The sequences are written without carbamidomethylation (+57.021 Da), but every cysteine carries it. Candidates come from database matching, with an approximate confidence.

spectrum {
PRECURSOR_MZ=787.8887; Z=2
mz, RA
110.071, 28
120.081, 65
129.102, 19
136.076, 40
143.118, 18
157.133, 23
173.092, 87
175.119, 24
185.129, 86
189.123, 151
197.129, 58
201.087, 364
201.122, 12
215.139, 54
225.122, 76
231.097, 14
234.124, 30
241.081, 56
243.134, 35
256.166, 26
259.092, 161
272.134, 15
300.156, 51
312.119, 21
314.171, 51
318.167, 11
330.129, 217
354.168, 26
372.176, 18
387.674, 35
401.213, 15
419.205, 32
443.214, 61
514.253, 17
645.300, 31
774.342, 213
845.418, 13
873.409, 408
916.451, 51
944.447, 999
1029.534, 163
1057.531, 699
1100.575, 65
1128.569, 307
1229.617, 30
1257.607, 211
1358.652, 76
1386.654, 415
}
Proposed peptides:
  RDFPEEVAIAEELG - confident, 99%
PTMs: none
Monoisotopic mass: 1573.7624 Da
Mass error: +0.3 ppm
Matched intensity: 95%
Backbone bonds with an ion: 10 of 13
Organism: Mus musculus
Observed mass: 1573.763 Da
Peptide ends: one end was not made by the enzyme
Ion assignments: 120.081 -> immonium F, 157.133 -> internal AI-28, 173.092 -> internal AE-28, 185.129 -> internal AI, 189.123 -> y2, 201.087 -> internal AE, 215.139 -> internal EL-28, 225.122 -> internal EL-18, 231.097 -> internal EE-28, 241.081 -> internal EE-18, 243.134 -> internal EL, 256.166 -> internal AIA, 259.092 -> internal EE, 272.134 -> b2, 300.156 -> y3-18, 312.119 -> internal AEE-18, 314.171 -> internal IAE, 318.167 -> y3, 330.129 -> internal AEE, 354.168 -> internal EEL-18, 372.176 -> internal EEL, 419.205 -> b3, 443.214 -> internal IAEE, 645.300 -> b5, 774.342 -> b6, 845.418 -> a7, 873.409 -> b7, 916.451 -> a8, 944.447 -> b8, 1029.534 -> a9, 1057.531 -> b9, 1100.575 -> a10, 1128.569 -> b10, 1229.617 -> a11, 1257.607 -> b11, 1358.652 -> a12, 1386.654 -> b12

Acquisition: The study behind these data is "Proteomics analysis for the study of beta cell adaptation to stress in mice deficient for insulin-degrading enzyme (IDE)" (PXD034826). Taxon: Mus musculus. Experimental condition: strain: NOD; material: pancreatic islets. The proteins had been digested by trypsin. MS/MS acquired on timsTOF. Charge deconvolution was applied to those fragments whose charge was readable.